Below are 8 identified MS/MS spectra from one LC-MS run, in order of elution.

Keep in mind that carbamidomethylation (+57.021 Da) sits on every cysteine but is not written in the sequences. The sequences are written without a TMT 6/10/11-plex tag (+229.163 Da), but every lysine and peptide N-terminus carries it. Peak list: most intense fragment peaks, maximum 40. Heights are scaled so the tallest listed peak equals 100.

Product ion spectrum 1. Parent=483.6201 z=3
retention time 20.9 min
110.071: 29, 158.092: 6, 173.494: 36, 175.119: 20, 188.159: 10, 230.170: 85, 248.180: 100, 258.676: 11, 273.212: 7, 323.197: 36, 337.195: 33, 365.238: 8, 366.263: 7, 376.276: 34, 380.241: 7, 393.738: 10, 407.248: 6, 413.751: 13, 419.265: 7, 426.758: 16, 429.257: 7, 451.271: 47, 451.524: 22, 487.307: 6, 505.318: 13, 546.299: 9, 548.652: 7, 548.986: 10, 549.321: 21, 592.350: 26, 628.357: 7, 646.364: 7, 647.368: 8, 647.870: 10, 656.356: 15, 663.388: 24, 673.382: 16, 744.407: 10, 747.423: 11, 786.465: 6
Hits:
1) RASEIASEK, probability 99%
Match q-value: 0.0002
Fragment annotation:
110.071: 29 ?, 158.092: 6 ?, 173.494: 36 ?, 175.119: 20 ?, 188.159: 10 ?, 230.170: 85 whole tag, 248.180: 100 ?, 258.676: 11 ?, 273.212: 7 ?, 323.197: 36 ?, 337.195: 33 b4(2+), 365.238: 8 ?, 366.263: 7 ?, 376.276: 34 y1, 380.241: 7 ?, 393.738: 10 b5(2+), 407.248: 6 ?, 413.751: 13 ?, 419.265: 7 ?, 426.758: 16 ?, 429.257: 7 b6(2+), 451.271: 47 ?, 451.524: 22 ?, 487.307: 6 y2-18, 505.318: 13 y2, 546.299: 9 ?, 548.652: 7 ?, 548.986: 10 ?, 549.321: 21 ?, 592.350: 26 y3, 628.357: 7 ?, 646.364: 7 y4-17, 647.368: 8 ?, 647.870: 10 ?, 656.356: 15 b4-17, 663.388: 24 y4, 673.382: 16 b4, 744.407: 10 ?, 747.423: 11 ?, 786.465: 6 b5

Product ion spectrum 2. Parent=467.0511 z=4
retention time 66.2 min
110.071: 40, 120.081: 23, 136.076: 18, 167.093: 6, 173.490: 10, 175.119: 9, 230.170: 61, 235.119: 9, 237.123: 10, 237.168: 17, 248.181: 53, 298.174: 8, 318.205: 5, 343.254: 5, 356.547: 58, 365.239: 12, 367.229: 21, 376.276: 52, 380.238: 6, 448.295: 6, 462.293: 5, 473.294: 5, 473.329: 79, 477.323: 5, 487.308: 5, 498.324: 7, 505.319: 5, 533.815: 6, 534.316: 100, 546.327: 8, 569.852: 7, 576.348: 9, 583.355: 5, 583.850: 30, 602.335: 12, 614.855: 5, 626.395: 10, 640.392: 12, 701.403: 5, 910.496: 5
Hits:
1) HVEKDVLIPK, probability 99%
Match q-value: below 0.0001
Fragment annotation:
110.071: 40 H immonium, 120.081: 23 ?, 136.076: 18 ?, 167.093: 6 ?, 173.490: 10 ?, 175.119: 9 ?, 230.170: 61 whole tag, 235.119: 9 ?, 237.123: 10 ?, 237.168: 17 y2(2+), 248.181: 53 ?, 298.174: 8 b3(2+), 318.205: 5 b4(3+), 343.254: 5 ?, 356.547: 58 b5(3+), 365.239: 12 ?, 367.229: 21 b1, 376.276: 52 y1, 380.238: 6 ?, 448.295: 6 ?, 462.293: 5 ?, 473.294: 5 KD internal, 473.329: 79 y2, 477.323: 5 ?, 487.308: 5 EK internal, 498.324: 7 ?, 505.319: 5 ?, 533.815: 6 ?, 534.316: 100 b5(2+), 546.327: 8 ?, 569.852: 7 ?, 576.348: 9 ?, 583.355: 5 ?, 583.850: 30 b6(2+), 602.335: 12 EKD internal, 614.855: 5 ?, 626.395: 10 ?, 640.392: 12 b7(2+), 701.403: 5 VEKD internal, 910.496: 5 ?

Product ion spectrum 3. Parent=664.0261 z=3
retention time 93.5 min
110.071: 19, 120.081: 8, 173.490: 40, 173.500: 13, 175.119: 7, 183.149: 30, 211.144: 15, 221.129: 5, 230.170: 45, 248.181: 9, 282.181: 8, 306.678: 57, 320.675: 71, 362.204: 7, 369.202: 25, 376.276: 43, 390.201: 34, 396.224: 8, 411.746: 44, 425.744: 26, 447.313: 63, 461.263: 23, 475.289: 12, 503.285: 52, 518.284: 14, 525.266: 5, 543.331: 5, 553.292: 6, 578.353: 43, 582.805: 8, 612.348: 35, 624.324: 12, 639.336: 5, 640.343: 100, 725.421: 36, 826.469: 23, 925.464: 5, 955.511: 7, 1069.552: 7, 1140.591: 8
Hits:
1) CLHPLANETFMAK, probability 99%
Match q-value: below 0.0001
Fragment annotation:
110.071: 19 H immonium, 120.081: 8 F immonium, 173.490: 40 ?, 173.500: 13 ?, 175.119: 7 ?, 183.149: 30 PL-28 internal, 211.144: 15 PL internal, 221.129: 5 ?, 230.170: 45 whole tag, 248.181: 9 ?, 282.181: 8 PLA internal, 306.678: 57 ?, 320.675: 71 b3(2+), 362.204: 7 a1, 369.202: 25 b4(2+), 376.276: 43 y1, 390.201: 34 b1, 396.224: 8 PLAN internal, 411.746: 44 ?, 425.744: 26 b5(2+), 447.313: 63 y2, 461.263: 23 b6(2+), 475.289: 12 a2, 503.285: 52 b2, 518.284: 14 b7(2+), 525.266: 5 PLANE internal, 543.331: 5 ?, 553.292: 6 ?, 578.353: 43 y3, 582.805: 8 b8(2+), 612.348: 35 a3, 624.324: 12 b9-18(2+), 639.336: 5 ?, 640.343: 100 b3, 725.421: 36 y4, 826.469: 23 y5, 925.464: 5 ?, 955.511: 7 y6, 1069.552: 7 y7, 1140.591: 8 y8

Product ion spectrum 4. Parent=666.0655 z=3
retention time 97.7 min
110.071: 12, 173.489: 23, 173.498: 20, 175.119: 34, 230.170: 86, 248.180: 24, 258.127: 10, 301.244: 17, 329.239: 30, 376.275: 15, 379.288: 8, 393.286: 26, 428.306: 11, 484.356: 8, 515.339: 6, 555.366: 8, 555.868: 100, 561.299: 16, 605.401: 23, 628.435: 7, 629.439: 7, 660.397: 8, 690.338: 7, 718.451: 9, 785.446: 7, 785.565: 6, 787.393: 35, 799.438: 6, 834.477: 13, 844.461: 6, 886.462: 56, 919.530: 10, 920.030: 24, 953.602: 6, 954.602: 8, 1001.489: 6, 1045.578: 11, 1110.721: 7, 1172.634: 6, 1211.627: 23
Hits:
1) VVKPLDVPEGSLER, probability 99%
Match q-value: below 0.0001
Fragment annotation:
110.071: 12 ?, 173.489: 23 ?, 173.498: 20 ?, 175.119: 34 y1, 230.170: 86 whole tag, 248.180: 24 ?, 258.127: 10 ?, 301.244: 17 a1, 329.239: 30 b1, 376.275: 15 ?, 379.288: 8 ?, 393.286: 26 b3(2+), 428.306: 11 b2, 484.356: 8 ?, 515.339: 6 ?, 555.366: 8 ?, 555.868: 100 b6(2+), 561.299: 16 y5, 605.401: 23 b7(2+), 628.435: 7 ?, 629.439: 7 ?, 660.397: 8 p-17(3+), 690.338: 7 y6, 718.451: 9 b9(2+), 785.446: 7 ?, 785.565: 6 b3, 787.393: 35 y7, 799.438: 6 ?, 834.477: 13 y13(2+), 844.461: 6 ?, 886.462: 56 y8, 919.530: 10 ?, 920.030: 24 ?, 953.602: 6 ?, 954.602: 8 ?, 1001.489: 6 y9, 1045.578: 11 ?, 1110.721: 7 b6, 1172.634: 6 ?, 1211.627: 23 y11

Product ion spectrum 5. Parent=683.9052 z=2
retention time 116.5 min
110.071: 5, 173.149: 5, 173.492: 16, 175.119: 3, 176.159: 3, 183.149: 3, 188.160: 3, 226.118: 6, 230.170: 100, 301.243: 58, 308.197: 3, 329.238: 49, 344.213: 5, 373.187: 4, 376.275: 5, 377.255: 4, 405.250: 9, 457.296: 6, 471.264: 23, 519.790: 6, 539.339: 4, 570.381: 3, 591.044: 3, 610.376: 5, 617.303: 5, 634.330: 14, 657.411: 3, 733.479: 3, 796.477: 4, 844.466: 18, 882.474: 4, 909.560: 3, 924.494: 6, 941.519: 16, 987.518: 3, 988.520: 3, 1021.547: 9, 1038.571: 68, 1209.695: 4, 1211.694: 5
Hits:
1) VPPPLPQFSR, probability 99%
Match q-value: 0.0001
Fragment annotation:
110.071: 5 ?, 173.149: 5 ?, 173.492: 16 ?, 175.119: 3 y1, 176.159: 3 ?, 183.149: 3 ?, 188.160: 3 ?, 226.118: 6 PQ internal, 230.170: 100 whole tag, 301.243: 58 a1, 308.197: 3 PPL internal, 329.238: 49 b1, 344.213: 5 ?, 373.187: 4 PQF internal, 376.275: 5 ?, 377.255: 4 ?, 405.250: 9 PPPL internal, 457.296: 6 ?, 471.264: 23 y8(2+), 519.790: 6 y9(2+), 539.339: 4 ?, 570.381: 3 ?, 591.044: 3 ?, 610.376: 5 ?, 617.303: 5 y5-17, 634.330: 14 y5, 657.411: 3 ?, 733.479: 3 b5, 796.477: 4 ?, 844.466: 18 y7, 882.474: 4 ?, 909.560: 3 ?, 924.494: 6 y8-17, 941.519: 16 y8, 987.518: 3 ?, 988.520: 3 ?, 1021.547: 9 y9-17, 1038.571: 68 y9, 1209.695: 4 ?, 1211.694: 5 ?

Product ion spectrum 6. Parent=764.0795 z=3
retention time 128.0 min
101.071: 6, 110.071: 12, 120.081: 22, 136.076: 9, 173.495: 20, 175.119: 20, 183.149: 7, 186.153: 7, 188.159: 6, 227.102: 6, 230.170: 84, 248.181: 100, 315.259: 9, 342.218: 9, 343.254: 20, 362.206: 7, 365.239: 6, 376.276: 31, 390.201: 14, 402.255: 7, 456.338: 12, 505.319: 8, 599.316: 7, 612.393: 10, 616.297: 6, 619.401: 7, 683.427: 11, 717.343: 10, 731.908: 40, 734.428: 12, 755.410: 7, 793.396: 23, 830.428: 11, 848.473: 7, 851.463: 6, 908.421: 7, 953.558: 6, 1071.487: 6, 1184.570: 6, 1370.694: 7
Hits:
1) ATPLAQAAPLAEVDNPPTER, probability 90%
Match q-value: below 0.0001
Fragment annotation:
101.071: 6 Q immonium, 110.071: 12 ?, 120.081: 22 ?, 136.076: 9 ?, 173.495: 20 ?, 175.119: 20 y1, 183.149: 7 ?, 186.153: 7 ?, 188.159: 6 ?, 227.102: 6 ?, 230.170: 84 whole tag, 248.181: 100 ?, 315.259: 9 ?, 342.218: 9 ?, 343.254: 20 ?, 362.206: 7 ?, 365.239: 6 ?, 376.276: 31 ?, 390.201: 14 ?, 402.255: 7 b2, 456.338: 12 ?, 505.319: 8 ?, 599.316: 7 y5, 612.393: 10 b4, 616.297: 6 ?, 619.401: 7 ?, 683.427: 11 b5, 717.343: 10 ?, 731.908: 40 ?, 734.428: 12 ?, 755.410: 7 ?, 793.396: 23 ?, 830.428: 11 ?, 848.473: 7 ?, 851.463: 6 ?, 908.421: 7 ?, 953.558: 6 b8, 1071.487: 6 ?, 1184.570: 6 ?, 1370.694: 7 ?

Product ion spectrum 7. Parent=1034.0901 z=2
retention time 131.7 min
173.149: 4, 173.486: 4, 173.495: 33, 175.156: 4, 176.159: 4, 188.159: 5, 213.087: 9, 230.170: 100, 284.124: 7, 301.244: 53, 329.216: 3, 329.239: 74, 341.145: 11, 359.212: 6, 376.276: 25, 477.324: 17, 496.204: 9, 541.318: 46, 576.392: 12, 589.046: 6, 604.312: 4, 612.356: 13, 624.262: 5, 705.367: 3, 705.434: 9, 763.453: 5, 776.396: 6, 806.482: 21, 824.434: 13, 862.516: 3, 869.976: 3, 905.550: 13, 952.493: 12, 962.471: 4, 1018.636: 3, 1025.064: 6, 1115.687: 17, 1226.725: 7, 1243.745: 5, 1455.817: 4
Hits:
1) VPDAPDQPIVTEVTK, probability 99%
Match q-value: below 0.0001
Fragment annotation:
173.149: 4 ?, 173.486: 4 ?, 173.495: 33 ?, 175.156: 4 ?, 176.159: 4 ?, 188.159: 5 ?, 213.087: 9 PD internal, 230.170: 100 whole tag, 284.124: 7 PDA internal, 301.244: 53 a1, 329.216: 3 ?, 329.239: 74 b1, 341.145: 11 PDQ internal, 359.212: 6 ?, 376.276: 25 y1, 477.324: 17 y2, 496.204: 9 PDAPD internal, 541.318: 46 b3, 576.392: 12 y3, 589.046: 6 ?, 604.312: 4 ?, 612.356: 13 b4, 624.262: 5 PDAPDQ internal, 705.367: 3 ?, 705.434: 9 y4, 763.453: 5 ?, 776.396: 6 ?, 806.482: 21 y5, 824.434: 13 b6, 862.516: 3 ?, 869.976: 3 y14(2+), 905.550: 13 y6, 952.493: 12 b7, 962.471: 4 ?, 1018.636: 3 y7, 1025.064: 6 ?, 1115.687: 17 y8, 1226.725: 7 y9-17, 1243.745: 5 y9, 1455.817: 4 y11
Likely co-fragmented peptide: ESGTTAWQLVNSSVK (2+), giving b4 604.312, y5 763.453, b6 776.396, y6 862.516

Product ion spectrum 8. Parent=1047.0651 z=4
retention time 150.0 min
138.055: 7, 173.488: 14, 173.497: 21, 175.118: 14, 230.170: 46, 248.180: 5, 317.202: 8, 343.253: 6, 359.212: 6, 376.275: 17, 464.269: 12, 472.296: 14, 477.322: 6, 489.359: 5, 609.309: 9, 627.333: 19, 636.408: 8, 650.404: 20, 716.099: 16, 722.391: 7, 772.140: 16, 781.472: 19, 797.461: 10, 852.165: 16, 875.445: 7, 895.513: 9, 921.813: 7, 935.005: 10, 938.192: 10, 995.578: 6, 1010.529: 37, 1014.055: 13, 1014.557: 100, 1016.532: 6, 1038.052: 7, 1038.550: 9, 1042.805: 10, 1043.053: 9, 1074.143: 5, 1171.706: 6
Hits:
1) EGLNSVIKPTQYKPVPDEEPNATDVEETLER, probability 90%
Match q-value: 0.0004
Fragment annotation:
138.055: 7 ?, 173.488: 14 ?, 173.497: 21 ?, 175.118: 14 y1, 230.170: 46 whole tag, 248.180: 5 ?, 317.202: 8 ?, 343.253: 6 ?, 359.212: 6 b1, 376.275: 17 ?, 464.269: 12 ?, 472.296: 14 ?, 477.322: 6 ?, 489.359: 5 ?, 609.309: 9 ?, 627.333: 19 ?, 636.408: 8 ?, 650.404: 20 b8(2+), 716.099: 16 b13(3+), 722.391: 7 ?, 772.140: 16 ?, 781.472: 19 b15(3+), 797.461: 10 ?, 852.165: 16 b17(3+), 875.445: 7 y7, 895.513: 9 ?, 921.813: 7 ?, 935.005: 10 ?, 938.192: 10 b19(3+), 995.578: 6 ?, 1010.529: 37 ?, 1014.055: 13 ?, 1014.557: 100 ?, 1016.532: 6 ?, 1038.052: 7 ?, 1038.550: 9 ?, 1042.805: 10 p-17(4+), 1043.053: 9 p-17(4+)+i, 1074.143: 5 ?, 1171.706: 6 b15(2+)

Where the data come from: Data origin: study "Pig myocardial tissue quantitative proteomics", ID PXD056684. Derived from Sus scrofa domesticus. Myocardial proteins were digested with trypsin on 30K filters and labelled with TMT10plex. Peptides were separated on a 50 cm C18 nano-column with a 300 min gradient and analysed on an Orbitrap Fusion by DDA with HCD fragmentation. Recorded for this sample: strain: Large White; material: myocardial tissue. Digestion protease: trypsin. How were the spectra acquired? On Orbitrap Fusion, using HCD.